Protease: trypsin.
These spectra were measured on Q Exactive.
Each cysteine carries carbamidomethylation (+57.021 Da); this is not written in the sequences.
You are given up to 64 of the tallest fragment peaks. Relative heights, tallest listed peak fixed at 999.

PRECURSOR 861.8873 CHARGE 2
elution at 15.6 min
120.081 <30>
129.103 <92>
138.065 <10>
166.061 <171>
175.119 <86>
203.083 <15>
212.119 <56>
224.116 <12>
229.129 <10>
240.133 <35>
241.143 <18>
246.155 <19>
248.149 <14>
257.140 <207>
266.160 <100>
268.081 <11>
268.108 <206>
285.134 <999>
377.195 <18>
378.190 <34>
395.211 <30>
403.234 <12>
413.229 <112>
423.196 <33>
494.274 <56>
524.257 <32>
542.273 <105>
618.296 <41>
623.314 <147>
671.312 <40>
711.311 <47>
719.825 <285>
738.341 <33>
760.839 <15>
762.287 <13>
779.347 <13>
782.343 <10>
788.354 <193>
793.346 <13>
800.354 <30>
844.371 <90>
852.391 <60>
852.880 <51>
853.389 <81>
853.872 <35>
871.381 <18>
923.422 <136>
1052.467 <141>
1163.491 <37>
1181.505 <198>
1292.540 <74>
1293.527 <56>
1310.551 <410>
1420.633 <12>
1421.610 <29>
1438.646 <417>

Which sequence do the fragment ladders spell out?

Precursor: m/z 861.8873; charge: 2+; neutral mass: 1721.760 Da.

y series from the C-terminal end, starting value H2O + H+ (19.018):
y1 175.119: +156.101 = R
y2 246.155: +71.036 = A
y4 494.274: +248.119 = a gap that fits F + T (order open)
y5 623.314: +129.040 = E
y6 738.341: +115.027 = D
y7 852.391: +114.050 = N
y8 923.422: +71.031 = A
y9 1052.467: +129.045 = E
y10 1181.505: +129.038 = E
y11 1310.551: +129.046 = E
y12 1438.646: +128.095 = K
Last y ion to whole peptide (MH+): 284.12 = a gap that fits F + H (order open)

b ions, from the N-terminus, starting at a proton (1.007):
b2 285.134: +284.127 = a gap that fits F + H (order open)
b3 413.229: +128.095 = K
b4 542.273: +129.044 = E
b5 671.312: +129.039 = E
b6 800.354: +129.042 = E

Result: <284.127>KEEEANDE<248.119>AR, incomplete where a mass is shown.

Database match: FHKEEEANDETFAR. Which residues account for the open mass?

284.127: FH, 284.127 by calculation
248.119: TF, 248.116 by calculation
Its calculated mass is 1721.765 Da, and the precursor gives 1721.760.

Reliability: 0.99
Assignments:
175.119: y1
246.155: y2
494.274: y4
623.314: y5
738.341: y6
852.391: y7
923.422: y8
1052.467: y9
1181.505: y10
1310.551: y11
1438.646: y12
719.825: y12++
788.354: y13++
285.134: b2
413.229: b3
542.273: b4
671.312: b5
800.354: b6
229.129: y2-NH3
1163.491: y10-H2O
1292.540: y11-H2O
1293.527: y11-NH3
1420.633: y12-H2O
1421.610: y12-NH3
711.311: y12-NH3++
779.347: y13-H2O++
524.257: b4-H2O
782.343: b6-H2O
257.140: a2
852.880: p-H2O++
266.160: int HK
120.081: imm. F
853.389: p-H2O++ isotope